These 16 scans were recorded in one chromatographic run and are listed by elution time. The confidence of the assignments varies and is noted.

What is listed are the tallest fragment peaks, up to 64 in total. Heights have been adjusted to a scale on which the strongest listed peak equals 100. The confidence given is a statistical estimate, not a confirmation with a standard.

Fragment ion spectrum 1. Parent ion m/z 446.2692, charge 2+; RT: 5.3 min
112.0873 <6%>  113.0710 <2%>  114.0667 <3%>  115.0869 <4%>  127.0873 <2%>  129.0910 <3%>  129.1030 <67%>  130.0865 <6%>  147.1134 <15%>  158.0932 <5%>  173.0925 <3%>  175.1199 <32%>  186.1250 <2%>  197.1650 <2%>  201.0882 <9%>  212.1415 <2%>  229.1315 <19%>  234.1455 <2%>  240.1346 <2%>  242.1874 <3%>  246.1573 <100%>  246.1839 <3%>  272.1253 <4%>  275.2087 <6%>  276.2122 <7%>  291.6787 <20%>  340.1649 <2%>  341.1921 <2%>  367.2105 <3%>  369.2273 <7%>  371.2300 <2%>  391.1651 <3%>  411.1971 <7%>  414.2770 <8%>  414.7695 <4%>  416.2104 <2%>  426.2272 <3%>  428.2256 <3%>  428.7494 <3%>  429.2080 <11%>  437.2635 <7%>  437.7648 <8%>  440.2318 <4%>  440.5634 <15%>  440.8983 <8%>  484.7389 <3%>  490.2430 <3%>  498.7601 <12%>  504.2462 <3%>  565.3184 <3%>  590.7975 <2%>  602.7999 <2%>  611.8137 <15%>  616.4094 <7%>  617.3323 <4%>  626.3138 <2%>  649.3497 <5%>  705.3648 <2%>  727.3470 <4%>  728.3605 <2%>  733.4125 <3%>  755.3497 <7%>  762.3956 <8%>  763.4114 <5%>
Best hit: M[+15.9949]KDLLKK, probable, 90%
Formula: C39H74N10O11S; Calculated monoisotopic mass: 890.5259 Da; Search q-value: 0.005; Measured neutral mass: 890.524 Da
Annotated peaks: 129.1030: y1-H2O, 130.0865: y1-NH3, 147.1134: y1, 212.1415: b2-CH4SO, 275.2087: y2, 391.1651: b3, 437.2635: precursor-H2O++, 437.7648: precursor-NH3++, 504.2462: b4, 616.4094: y5, 617.3323: b5

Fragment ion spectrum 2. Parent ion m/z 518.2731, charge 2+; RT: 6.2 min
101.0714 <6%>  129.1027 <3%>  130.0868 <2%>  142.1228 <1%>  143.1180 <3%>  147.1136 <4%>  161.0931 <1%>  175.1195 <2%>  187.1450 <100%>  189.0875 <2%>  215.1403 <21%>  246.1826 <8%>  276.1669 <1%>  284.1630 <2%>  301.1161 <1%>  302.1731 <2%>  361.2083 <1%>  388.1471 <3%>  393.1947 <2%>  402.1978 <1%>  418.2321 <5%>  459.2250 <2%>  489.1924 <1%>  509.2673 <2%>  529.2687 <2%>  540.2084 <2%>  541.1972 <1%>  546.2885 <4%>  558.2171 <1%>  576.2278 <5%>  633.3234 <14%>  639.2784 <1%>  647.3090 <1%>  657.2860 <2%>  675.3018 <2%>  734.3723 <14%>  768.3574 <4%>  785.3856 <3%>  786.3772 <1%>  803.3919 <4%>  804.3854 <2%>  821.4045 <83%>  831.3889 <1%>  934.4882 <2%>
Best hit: TLSTSQGDVK, confident, 99%
Formula: C42H74N12O18; Calculated monoisotopic mass: 1034.5244 Da; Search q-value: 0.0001; Measured neutral mass: 1034.532 Da
Annotated peaks: 101.0714: immonium Q, 129.1027: y1-H2O, 130.0868: y1-NH3, 147.1136: y1, 161.0931: ST-CO internal, 187.1450: a2, 189.0875: ST internal, 215.1403: b2, 246.1826: y2, 284.1630: b3-H2O, 301.1161: QGD internal, 302.1731: b3, 361.2083: y3, 388.1471: SQGD internal, 402.1978: y8-H2O++, 418.2321: y4, 509.2673: precursor-H2O++, 529.2687: y5-NH3, 546.2885: y5, 633.3234: y6, 734.3723: y7, 803.3919: y8-H2O, 804.3854: y8-NH3, 821.4045: y8, 934.4882: y9

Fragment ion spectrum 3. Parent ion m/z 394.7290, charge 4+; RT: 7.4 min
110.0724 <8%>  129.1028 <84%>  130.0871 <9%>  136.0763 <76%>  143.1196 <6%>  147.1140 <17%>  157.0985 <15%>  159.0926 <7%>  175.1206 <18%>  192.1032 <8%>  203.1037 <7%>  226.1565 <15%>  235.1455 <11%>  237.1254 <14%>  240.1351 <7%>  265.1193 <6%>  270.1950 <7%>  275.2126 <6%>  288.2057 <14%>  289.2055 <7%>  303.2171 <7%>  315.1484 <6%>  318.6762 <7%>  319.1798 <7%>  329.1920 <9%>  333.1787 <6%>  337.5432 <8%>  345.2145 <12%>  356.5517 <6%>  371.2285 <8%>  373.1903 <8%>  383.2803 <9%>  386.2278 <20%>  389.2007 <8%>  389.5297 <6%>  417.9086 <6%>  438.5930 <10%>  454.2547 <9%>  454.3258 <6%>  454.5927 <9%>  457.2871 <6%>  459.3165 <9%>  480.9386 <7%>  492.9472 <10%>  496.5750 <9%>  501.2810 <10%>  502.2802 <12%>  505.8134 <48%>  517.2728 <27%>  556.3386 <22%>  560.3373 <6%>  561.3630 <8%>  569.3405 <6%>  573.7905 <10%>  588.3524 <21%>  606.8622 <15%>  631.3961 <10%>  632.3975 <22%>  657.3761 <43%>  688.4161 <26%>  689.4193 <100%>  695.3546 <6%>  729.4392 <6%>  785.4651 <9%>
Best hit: VYTTTPKKPNSALR, confident, 99%
Formula: C70H118N20O21; Calculated monoisotopic mass: 1574.8780 Da; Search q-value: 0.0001; Measured neutral mass: 1574.887 Da
Annotated peaks: 136.0763: immonium Y, 175.1206: y1, 235.1455: a2, 270.1950: y2-H2O, 288.2057: y2, 329.1920: y6++, 337.5432: y9+++, 371.2285: y10+++, 438.5930: y12+++, 457.2871: y8++, 492.9472: y13+++, 505.8134: y9++, 556.3386: y10++, 606.8622: y11++, 657.3761: y6, 785.4651: y7

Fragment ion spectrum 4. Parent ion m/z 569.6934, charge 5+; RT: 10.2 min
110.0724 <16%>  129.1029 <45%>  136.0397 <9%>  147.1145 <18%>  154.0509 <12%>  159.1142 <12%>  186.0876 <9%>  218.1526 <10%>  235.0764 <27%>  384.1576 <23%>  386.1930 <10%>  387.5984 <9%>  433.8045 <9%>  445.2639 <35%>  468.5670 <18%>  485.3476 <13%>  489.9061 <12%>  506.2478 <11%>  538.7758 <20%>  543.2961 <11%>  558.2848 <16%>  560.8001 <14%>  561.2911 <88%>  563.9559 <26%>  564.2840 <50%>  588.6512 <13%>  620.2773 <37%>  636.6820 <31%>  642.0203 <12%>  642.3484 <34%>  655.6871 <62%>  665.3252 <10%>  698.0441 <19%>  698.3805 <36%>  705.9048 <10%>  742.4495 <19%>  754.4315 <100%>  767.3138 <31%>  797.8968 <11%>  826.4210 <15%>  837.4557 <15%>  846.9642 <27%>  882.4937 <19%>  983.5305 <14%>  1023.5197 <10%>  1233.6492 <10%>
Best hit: SM[+15.9949]ITGNM[+15.9949]IGGSAGQPPKKDEAAGEPLKK, probable, 90%
Formula: C119H202N34O42S2; Calculated monoisotopic mass: 2843.4157 Da; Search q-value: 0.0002; Measured neutral mass: 2843.431 Da
Annotated peaks: 129.1029: y1-H2O, 147.1145: y1, 235.0764: b2, 485.3476: y4, 620.2773: b6, 636.6820: y19+++, 655.6871: y20+++, 705.9048: y13++, 742.4495: y7, 754.4315: y14++, 767.3138: b7, 846.9642: y16++, 882.4937: y17++

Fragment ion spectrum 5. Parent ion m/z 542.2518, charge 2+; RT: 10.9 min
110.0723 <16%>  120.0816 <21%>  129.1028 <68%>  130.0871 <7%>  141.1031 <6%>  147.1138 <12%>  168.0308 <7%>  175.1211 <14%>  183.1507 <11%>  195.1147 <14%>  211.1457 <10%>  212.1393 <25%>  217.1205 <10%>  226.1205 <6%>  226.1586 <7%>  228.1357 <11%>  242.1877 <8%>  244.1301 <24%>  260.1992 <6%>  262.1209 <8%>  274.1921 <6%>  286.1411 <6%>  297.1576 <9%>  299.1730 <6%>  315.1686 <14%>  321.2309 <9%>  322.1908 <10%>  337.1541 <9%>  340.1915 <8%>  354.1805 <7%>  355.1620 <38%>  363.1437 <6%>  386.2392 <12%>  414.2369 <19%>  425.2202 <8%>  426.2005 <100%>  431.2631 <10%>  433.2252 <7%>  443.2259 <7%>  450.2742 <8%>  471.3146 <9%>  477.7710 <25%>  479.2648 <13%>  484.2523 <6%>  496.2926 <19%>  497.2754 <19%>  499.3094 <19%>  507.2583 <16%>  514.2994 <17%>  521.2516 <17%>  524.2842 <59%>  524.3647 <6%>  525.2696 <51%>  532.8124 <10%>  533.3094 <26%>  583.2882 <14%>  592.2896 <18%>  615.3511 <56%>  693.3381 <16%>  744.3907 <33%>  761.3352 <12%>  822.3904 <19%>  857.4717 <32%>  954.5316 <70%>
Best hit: FNETAGSMAR, probable, 90%
Formula: C44H70N14O16S; Calculated monoisotopic mass: 1082.4815 Da; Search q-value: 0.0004; Measured neutral mass: 1082.489 Da
Annotated peaks: 120.0816: immonium F, 175.1211: y1, 262.1209: b2, 521.2516: y5, 592.2896: y6, 693.3381: y7, 822.3904: y8

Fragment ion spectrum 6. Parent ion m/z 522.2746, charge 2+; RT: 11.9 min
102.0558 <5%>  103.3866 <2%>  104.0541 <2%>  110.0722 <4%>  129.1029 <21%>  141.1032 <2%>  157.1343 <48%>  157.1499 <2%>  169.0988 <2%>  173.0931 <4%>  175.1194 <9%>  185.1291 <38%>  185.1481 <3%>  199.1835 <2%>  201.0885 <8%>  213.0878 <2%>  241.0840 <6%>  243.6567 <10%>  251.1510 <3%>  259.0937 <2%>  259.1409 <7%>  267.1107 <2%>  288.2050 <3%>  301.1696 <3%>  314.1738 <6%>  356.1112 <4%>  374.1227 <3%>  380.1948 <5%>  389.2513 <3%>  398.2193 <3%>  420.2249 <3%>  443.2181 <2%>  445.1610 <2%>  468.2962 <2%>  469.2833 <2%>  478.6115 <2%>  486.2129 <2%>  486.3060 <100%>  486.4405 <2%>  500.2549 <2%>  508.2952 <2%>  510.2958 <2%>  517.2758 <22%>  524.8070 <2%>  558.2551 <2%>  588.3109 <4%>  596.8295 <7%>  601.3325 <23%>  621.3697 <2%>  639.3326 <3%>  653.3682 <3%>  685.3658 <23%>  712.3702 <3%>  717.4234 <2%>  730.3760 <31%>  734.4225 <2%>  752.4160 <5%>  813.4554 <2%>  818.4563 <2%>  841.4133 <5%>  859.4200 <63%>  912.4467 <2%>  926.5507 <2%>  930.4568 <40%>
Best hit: LAEEDPTIR, confident, 99%
Formula: C44H74N12O17; Calculated monoisotopic mass: 1042.5295 Da; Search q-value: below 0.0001; Measured neutral mass: 1042.535 Da
Annotated peaks: 102.0558: immonium E, 157.1343: a2, 173.0931: AE-CO internal, 175.1194: y1, 185.1291: b2, 201.0885: AE internal, 213.0878: DP internal, 241.0840: EE-H2O internal, 243.6567: y4++, 259.0937: EE internal, 288.2050: y2, 301.1696: y5++, 314.1738: b3, 356.1112: EED-H2O internal, 374.1227: EED internal, 389.2513: y3, 443.2181: b4, 445.1610: AEED internal, 468.2962: y4-H2O, 469.2833: y4-NH3, 486.3060: y4, 601.3325: y5, 712.3702: y6-H2O, 730.3760: y6, 841.4133: y7-H2O, 859.4200: y7, 912.4467: y8-H2O, 930.4568: y8
Looks chimeric with: MKLHELKPAPGSTR/3 at m/z 522.30, with 420.2249: y4, 517.2758: y5, 588.3109: y6, 639.3326: b5, 685.3658: y7, 752.4160: b6, 926.5507: y9

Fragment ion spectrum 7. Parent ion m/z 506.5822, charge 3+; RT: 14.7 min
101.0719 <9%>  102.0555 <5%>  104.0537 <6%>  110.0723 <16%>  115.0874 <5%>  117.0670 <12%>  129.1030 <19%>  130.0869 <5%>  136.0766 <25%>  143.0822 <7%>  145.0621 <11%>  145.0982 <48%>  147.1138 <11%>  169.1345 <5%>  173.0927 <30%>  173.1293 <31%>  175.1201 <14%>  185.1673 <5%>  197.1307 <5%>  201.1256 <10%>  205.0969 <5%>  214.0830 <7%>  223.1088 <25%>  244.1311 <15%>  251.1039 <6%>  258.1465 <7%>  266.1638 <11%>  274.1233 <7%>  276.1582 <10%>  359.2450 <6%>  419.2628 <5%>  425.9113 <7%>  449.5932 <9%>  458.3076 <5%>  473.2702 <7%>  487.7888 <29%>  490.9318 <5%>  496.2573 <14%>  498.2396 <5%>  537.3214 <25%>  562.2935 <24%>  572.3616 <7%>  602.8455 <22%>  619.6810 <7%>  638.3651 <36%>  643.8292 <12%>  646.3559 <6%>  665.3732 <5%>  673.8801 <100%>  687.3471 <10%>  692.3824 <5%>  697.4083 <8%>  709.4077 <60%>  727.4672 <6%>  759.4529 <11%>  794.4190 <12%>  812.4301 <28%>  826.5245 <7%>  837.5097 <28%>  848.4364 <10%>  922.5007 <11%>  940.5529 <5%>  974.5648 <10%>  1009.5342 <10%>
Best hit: GSSYNSYLVRDEK, confident, 99%
Formula: C65H100N18O24; Calculated monoisotopic mass: 1516.7158 Da; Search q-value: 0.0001; Measured neutral mass: 1516.725 Da
Annotated peaks: 102.0555: immonium E, 117.0670: a2, 129.1030: y1-H2O, 130.0869: y1-NH3, 136.0766: immonium Y, 145.0621: b2, 147.1138: y1, 214.0830: b3-H2O, 258.1465: y2-H2O, 276.1582: y2, 496.2573: y8-H2O++, 562.2935: y9++, 643.8292: y10++, 646.3559: y5, 687.3471: y11++, 759.4529: y6, 922.5007: y7, 1009.5342: y8

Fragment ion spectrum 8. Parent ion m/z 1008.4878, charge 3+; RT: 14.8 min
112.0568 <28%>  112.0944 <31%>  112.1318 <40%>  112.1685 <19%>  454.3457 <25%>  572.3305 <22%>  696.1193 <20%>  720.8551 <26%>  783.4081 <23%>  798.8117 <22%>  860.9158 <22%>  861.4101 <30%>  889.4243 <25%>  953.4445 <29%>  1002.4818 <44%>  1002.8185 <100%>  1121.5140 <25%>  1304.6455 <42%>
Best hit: RAGSAPKDQAQDQETHGGATSSAAEHFLR, possible, 60% / another sequence or form, possible, 40%
Measured neutral mass: 3022.442 Da
Annotated peaks: 572.3305: y4, 720.8551: y14++, 783.4081: b8, 860.9158: b16++, 861.4101: b16++ M+1, 889.4243: b17++, 953.4445: b19++, 1002.4818: precursor-H2O+++, 1002.8185: precursor-NH3+++

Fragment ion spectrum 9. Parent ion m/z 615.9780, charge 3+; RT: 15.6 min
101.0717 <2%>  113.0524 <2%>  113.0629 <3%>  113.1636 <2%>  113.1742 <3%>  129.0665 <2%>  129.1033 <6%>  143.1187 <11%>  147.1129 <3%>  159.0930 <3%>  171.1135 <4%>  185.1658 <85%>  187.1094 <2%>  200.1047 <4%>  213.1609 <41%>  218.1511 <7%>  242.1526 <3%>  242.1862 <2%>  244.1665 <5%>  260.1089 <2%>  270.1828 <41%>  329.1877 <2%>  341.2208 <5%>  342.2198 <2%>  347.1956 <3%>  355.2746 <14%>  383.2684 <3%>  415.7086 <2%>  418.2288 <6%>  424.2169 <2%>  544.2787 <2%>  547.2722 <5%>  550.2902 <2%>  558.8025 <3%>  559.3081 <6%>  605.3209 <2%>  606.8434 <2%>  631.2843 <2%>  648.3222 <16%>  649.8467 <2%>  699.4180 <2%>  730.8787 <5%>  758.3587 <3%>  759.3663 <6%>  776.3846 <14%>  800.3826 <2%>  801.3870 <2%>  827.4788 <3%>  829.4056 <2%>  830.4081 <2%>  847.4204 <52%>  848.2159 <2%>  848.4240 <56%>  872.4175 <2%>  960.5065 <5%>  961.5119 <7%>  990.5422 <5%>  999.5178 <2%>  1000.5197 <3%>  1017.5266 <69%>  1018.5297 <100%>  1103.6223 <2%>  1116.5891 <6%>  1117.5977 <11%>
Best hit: GAAWYAQYGTEKSKGTK, probable, 90%
Formula: C83H124N22O26; Calculated monoisotopic mass: 1844.9057 Da; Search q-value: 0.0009; Measured neutral mass: 1844.912 Da
Annotated peaks: 101.0717: a2, 129.0665: b2, 129.1033: y1-H2O, 147.1129: y1, 159.0930: immonium W, 200.1047: b3, 605.3209: y11-NH3++, 730.8787: y13++
Looks chimeric with: IVGIAQTEAEAK/2 at m/z 615.34, with 213.1609: b2, 218.1511: y2, 270.1828: b3, 383.2684: b4, 418.2288: y4, 547.2722: y5, 648.3222: y6, 847.4204: y8, 1017.5266: y10, 1116.5891: y11

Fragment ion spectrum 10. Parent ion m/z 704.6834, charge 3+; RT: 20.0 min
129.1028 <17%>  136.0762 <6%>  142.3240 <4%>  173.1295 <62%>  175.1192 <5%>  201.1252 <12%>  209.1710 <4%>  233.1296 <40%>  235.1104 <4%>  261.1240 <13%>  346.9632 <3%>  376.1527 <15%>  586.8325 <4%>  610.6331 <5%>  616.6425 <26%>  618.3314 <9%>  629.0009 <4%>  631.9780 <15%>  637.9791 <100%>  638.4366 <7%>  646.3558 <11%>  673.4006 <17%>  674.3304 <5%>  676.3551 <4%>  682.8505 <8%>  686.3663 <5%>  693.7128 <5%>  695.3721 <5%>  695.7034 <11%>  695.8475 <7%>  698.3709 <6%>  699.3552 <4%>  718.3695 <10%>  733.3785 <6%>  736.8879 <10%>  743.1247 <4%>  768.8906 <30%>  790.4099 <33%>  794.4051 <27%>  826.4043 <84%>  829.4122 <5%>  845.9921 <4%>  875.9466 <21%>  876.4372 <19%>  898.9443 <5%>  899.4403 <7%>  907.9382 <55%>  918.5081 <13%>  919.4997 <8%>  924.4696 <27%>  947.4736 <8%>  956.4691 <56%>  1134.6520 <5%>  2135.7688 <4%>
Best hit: SLPYDTAEM[+15.9949]GLKGSPTSVSR, confident, 99%
Formula: C89H146N24O33S; Calculated monoisotopic mass: 2111.0205 Da; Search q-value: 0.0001; Measured neutral mass: 2111.028 Da
Annotated peaks: 136.0762: immonium Y, 173.1295: a2, 175.1192: y1, 201.1252: b2, 233.1296: PY-CO internal, 261.1240: PY internal, 376.1527: PYD internal, 618.3314: y12++, 637.9791: y18+++, 646.3558: y6, 674.3304: y13-NH3++, 682.8505: y13++, 686.3663: y14-CH4SO++, 718.3695: y14++, 733.3785: y7, 768.8906: y15++, 790.4099: y8, 794.4051: y16-CH4SO++, 826.4043: y16++, 898.9443: y17-H2O++, 899.4403: y17-NH3++, 907.9382: y17++, 918.5081: y9, 924.4696: y18-CH4SO++, 947.4736: y18-H2O++, 956.4691: y18++

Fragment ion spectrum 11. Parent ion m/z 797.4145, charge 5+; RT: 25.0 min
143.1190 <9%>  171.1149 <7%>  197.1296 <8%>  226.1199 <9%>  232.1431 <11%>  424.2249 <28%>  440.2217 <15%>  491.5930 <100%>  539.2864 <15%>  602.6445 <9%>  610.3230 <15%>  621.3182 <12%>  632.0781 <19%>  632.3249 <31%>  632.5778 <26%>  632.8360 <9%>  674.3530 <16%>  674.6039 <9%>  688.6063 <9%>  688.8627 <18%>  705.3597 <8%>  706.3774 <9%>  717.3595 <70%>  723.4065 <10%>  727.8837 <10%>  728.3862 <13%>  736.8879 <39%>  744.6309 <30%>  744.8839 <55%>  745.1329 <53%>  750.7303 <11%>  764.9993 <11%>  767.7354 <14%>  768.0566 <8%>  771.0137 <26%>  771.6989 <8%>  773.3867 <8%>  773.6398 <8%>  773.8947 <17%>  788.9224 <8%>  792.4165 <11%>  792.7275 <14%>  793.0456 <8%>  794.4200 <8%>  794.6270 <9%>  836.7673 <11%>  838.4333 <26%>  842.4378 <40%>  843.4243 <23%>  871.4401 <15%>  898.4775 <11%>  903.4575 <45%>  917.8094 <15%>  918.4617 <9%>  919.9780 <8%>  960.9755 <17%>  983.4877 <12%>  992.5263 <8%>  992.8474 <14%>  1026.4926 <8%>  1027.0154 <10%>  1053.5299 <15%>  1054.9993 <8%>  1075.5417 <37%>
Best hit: AVPVNEVALDPGAGPAPQADLDAKVDPRTVGDSGVRTDGR, possible, 60% / another sequence or form, possible, 40%
Measured neutral mass: 3982.036 Da
Annotated peaks: 143.1190: a2, 171.1149: b2, 226.1199: PGA internal, 232.1431: y2, 424.2249: y8++, 491.5930: y14+++, 539.2864: PVNEV internal, 610.3230: b6, 727.8837: y14-H2O++, 728.3862: y14-NH3++, 736.8879: y14++, 842.4378: y24+++, 898.4775: y26+++, 992.5263: y30+++

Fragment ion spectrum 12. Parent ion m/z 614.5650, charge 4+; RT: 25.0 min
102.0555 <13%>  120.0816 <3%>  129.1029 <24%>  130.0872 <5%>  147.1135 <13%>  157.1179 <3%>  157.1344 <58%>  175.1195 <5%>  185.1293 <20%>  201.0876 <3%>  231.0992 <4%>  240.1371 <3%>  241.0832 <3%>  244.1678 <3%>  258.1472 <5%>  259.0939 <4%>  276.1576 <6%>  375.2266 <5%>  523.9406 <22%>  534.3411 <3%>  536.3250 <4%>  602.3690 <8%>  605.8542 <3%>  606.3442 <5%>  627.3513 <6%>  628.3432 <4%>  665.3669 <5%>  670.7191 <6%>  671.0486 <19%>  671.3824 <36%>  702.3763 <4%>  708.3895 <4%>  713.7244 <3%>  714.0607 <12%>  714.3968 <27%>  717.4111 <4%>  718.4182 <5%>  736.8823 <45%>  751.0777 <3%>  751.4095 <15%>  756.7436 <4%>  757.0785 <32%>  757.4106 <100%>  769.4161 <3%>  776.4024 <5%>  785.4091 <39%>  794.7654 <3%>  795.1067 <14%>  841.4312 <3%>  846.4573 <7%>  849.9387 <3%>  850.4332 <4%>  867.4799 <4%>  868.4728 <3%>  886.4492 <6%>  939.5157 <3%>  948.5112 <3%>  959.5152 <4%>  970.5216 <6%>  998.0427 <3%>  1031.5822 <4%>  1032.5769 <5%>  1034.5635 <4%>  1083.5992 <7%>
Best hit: LKEWAEEPPERPQEAETFLR, probable, 90%
Formula: C110H167N29O35; Calculated monoisotopic mass: 2454.2179 Da; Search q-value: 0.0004; Measured neutral mass: 2454.231 Da
Annotated peaks: 102.0555: immonium E, 120.0816: immonium F, 175.1195: y1, 523.9406: y13+++, 536.3250: y4, 628.3432: b5, 665.3669: y5, 736.8823: y12++, 776.4024: y13-H2O++, 785.4091: y13++, 849.9387: y14++, 850.4332: y14++ M+1, 886.4492: b7

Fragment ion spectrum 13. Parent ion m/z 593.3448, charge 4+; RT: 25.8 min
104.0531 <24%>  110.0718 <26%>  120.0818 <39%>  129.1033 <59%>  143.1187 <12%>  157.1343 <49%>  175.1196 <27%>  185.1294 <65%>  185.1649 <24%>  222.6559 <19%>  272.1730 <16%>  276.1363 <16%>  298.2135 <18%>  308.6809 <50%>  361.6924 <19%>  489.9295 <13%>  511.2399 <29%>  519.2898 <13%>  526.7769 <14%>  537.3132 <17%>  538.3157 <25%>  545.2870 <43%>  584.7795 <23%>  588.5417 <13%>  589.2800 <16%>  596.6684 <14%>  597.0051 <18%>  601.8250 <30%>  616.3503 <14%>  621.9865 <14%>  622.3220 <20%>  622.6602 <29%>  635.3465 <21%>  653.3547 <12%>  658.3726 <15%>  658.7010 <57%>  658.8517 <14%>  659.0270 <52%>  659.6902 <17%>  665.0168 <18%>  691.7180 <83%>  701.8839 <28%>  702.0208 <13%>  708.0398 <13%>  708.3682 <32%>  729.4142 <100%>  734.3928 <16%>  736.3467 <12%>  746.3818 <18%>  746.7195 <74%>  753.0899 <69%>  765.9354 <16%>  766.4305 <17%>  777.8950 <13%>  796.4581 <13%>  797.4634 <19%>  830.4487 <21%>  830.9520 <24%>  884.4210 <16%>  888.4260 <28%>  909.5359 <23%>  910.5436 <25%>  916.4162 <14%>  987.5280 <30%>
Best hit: IALVADKEKSLLGTVTDGDIRR, confident, 99%
Formula: C102H180N30O34; Calculated monoisotopic mass: 2369.3278 Da; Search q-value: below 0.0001; Measured neutral mass: 2369.350 Da
Annotated peaks: 157.1343: a2, 175.1196: y1, 185.1294: b2, 222.6559: y3++, 298.2135: b3, 308.6809: y5++, 545.2870: y10++, 596.6684: y16+++, 597.0051: y16+++ M+1, 601.8250: y11++, 616.3503: y5, 658.3726: y12++, 658.7010: y18+++, 691.7180: y19+++, 701.8839: y13++, 729.4142: y20+++, 753.0899: y21+++, 765.9354: y14++, 766.4305: y14++ M+1, 830.4487: y15++, 830.9520: y15++ M+1, 987.5280: y18++

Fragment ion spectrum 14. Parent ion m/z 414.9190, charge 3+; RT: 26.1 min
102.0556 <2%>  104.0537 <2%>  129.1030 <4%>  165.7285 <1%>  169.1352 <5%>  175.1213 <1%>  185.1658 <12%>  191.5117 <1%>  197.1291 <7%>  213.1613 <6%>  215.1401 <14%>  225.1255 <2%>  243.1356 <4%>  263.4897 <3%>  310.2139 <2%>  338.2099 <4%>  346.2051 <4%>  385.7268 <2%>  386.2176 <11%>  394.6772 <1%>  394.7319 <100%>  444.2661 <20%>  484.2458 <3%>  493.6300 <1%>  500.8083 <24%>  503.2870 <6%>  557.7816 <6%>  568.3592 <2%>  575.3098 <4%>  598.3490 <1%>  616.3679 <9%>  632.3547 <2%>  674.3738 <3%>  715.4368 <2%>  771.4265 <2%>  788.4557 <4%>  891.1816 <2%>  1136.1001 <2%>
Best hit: ELLVPVFRGGR, confident, 99%
Formula: C57H95N17O14; Calculated monoisotopic mass: 1241.7244 Da; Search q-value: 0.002; Measured neutral mass: 1241.735 Da
Annotated peaks: 102.0556: a1, 169.1352: VP-CO internal, 175.1213: y1, 185.1658: LV-CO internal, 197.1291: VP internal, 213.1613: LV internal, 215.1401: a2, 225.1255: b2-H2O, 243.1356: b2, 310.2139: LVP internal, 338.2099: b3-H2O, 346.2051: y6++, 386.2176: y7-NH3++, 394.7319: y7++, 444.2661: y8++, 500.8083: y9++, 575.3098: y5-NH3, 674.3738: y6-NH3, 771.4265: y7-NH3, 788.4557: y7

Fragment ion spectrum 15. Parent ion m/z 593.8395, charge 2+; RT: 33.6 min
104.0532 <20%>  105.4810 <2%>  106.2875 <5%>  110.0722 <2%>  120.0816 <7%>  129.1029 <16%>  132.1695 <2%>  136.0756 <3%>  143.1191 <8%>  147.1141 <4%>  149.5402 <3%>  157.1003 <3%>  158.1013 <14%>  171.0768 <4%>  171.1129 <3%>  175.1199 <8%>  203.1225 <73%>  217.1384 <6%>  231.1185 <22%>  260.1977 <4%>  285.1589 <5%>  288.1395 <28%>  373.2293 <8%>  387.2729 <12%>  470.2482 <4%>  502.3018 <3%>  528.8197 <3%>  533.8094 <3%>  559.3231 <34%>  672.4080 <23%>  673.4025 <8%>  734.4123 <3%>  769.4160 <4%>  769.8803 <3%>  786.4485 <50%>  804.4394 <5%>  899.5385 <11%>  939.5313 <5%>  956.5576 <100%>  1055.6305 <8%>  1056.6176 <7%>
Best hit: MVGLNLGDIVR, confident, 99%
Formula: C51H91N15O15S; Calculated monoisotopic mass: 1185.6540 Da; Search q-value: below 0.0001; Measured neutral mass: 1185.664 Da
Annotated peaks: 104.0532: immonium M, 143.1191: GL-CO internal, 171.1129: GL internal, 175.1199: y1, 203.1225: a2, 231.1185: b2, 285.1589: GLN internal, 288.1395: b3, 387.2729: y3, 502.3018: y4, 559.3231: y5, 672.4080: y6, 786.4485: y7, 899.5385: y8, 939.5313: y9-NH3, 956.5576: y9, 1055.6305: y10

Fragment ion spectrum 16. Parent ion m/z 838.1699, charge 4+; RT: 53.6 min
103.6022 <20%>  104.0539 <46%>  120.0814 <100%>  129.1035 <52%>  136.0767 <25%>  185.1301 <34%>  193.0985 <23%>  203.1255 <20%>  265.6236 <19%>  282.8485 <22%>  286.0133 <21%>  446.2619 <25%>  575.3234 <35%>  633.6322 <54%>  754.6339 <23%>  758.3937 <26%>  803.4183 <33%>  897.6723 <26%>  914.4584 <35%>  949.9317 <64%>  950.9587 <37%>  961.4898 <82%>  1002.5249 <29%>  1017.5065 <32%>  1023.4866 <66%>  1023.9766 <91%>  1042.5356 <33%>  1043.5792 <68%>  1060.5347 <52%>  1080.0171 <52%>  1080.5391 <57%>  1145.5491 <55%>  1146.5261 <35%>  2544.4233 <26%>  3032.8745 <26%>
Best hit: GFKEIVEGKHDDMPEDAFLMVGTIDEVAEK, probable, 90%
Formula: C147H229N35O50S2; Calculated monoisotopic mass: 3348.5894 Da; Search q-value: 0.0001; Measured neutral mass: 3348.650 Da
Annotated peaks: 104.0539: immonium M, 120.0814: immonium F, 129.1035: y1-H2O, 446.2619: y4, 575.3234: b5, 633.6322: b17+++, 803.4183: b7, 949.9317: b17++, 961.4898: y9, 1023.4866: b18++, 1042.5356: y10-H2O, 1060.5347: y10, 1080.0171: b19++, 1145.5491: b20++

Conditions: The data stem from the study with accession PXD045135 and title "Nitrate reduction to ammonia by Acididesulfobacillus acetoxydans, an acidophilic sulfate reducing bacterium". This sample is of Acididesulfobacillus acetoxydans origin. Conditions of this sample: strain: DSM 29876; material: cells; medium: anoxic basal medium with glycerol and yeast extract; time: mid-exponential phase; treatment: sulfate as electron acceptor (20 mM sulfate). Protein cleavage by trypsin. Instrument and fragmentation method: Orbitrap Exploris 480, HCD.